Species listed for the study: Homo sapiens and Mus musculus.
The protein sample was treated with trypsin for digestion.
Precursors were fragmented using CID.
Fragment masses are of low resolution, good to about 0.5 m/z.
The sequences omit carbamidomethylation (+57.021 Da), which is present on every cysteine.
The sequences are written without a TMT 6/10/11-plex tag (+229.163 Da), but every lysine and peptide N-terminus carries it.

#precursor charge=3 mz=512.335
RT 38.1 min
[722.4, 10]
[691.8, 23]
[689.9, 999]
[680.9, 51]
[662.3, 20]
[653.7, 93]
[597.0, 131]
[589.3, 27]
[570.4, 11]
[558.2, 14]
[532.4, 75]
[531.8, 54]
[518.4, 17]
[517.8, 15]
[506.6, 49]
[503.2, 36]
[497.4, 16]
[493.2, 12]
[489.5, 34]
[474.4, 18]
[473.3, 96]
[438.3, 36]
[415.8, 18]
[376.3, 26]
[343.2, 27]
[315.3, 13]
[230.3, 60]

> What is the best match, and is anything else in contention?
LSQFKPK (prob. 99%)

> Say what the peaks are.
  343.2 b1
  376.3 y1
  473.3 y2
  474.4 y2 iso1
  489.5 y4++
  506.6 prec-H2O+++
  531.8 b5++
  597.0 y6++